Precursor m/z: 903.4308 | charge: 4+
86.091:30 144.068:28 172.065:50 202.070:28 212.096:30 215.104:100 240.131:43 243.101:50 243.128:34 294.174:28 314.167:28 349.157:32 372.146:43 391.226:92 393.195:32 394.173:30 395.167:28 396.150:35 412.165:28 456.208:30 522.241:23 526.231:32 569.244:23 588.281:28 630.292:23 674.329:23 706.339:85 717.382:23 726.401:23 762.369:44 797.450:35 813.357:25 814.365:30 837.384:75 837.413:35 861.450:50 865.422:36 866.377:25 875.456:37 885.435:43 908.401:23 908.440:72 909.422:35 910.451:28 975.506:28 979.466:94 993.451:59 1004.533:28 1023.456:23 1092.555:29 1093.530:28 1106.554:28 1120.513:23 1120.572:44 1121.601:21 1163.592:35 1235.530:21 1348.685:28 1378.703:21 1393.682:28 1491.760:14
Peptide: [Carbamidomethyl]-NAPAAGQYNYQINQEQASNLSQALAAMSNNPFK, 30%
Assignments: 172.065 is b1 | 215.104 is a2 | 240.131 is int. APA | 243.101 is b2 | 294.174 is y2 | 372.146 is int. NQE | 391.226 is y3 | 393.195 is b4-H2O | 394.173 is b4-NH3 | 522.241 is b6-NH3 | 588.281 is int. PAAGQY | 706.339 is y6 | 813.357 is b8-NH3 | 837.384 is y7 | 908.440 is y8 | 979.466 is y9 | 1092.555 is y10 | 1163.592 is y11 | 1235.530 is b11 | 1378.703 is y13 | 1491.760 is y14

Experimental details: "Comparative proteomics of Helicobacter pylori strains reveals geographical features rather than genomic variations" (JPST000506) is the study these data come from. Experimental condition: organism: Helicobacter pylori. Peptides were generated by digestion with trypsin.